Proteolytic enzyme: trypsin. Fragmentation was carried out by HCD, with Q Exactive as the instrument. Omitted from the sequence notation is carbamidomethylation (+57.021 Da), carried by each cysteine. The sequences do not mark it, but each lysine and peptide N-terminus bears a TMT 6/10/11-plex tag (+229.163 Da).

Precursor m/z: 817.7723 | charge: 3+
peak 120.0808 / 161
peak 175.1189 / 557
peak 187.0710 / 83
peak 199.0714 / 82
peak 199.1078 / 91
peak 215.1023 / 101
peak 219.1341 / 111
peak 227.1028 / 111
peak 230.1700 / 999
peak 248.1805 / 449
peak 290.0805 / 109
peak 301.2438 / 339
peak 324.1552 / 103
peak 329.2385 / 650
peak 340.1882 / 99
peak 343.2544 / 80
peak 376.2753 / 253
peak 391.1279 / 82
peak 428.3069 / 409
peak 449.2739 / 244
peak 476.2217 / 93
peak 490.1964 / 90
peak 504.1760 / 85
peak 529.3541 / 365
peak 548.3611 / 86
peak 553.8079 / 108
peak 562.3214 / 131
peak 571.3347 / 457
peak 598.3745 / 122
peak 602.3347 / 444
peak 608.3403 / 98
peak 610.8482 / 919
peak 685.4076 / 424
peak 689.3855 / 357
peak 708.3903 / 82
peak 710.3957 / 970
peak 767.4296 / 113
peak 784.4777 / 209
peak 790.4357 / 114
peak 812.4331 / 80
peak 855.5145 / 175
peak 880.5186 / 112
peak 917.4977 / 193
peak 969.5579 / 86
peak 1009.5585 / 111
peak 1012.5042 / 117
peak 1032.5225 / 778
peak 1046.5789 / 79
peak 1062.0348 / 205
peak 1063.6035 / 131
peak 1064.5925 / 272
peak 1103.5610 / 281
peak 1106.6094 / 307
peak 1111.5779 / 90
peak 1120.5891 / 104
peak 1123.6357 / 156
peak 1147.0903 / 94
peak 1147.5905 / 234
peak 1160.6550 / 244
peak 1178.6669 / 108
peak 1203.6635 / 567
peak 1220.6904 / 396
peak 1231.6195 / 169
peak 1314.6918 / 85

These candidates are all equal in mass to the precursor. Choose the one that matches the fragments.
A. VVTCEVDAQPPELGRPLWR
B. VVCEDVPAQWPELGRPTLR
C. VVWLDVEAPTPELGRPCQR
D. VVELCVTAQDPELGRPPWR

A. Compare the matched b and y ions: 18 for A, 5 for B, 5 for C and 5 for D.

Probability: 0.99
Fragment matches:
y1	175.1189
internal-DA	187.0710
internal-PE-CO	199.1078
internal-VD	215.1023
internal-PE	227.1028
intact tag	230.1700
internal-CE	290.0805
a1	301.2438
internal-PPE	324.1552
b1	329.2385
internal-PEL	340.1882
internal-TCE	391.1279
b2	428.3069
y7++	449.2739
internal-VTCE	490.1964
internal-CEVD	504.1760
b3	529.3541
y9-NH3++	553.8079
y9++	562.3214
y4	571.3347
y10-NH3++	602.3347
y10++	610.8482
b4	689.3855
y12++	710.3957
y6-NH3	767.4296
y7-NH3	880.5186
b6	917.4977
y8-NH3	1009.5585
y17++	1012.5042
b7	1032.5225
y18++	1062.0348
b8	1103.5610
y9-NH3	1106.6094
y9	1123.6357
y10-NH3	1203.6635
y10	1220.6904
b9	1231.6195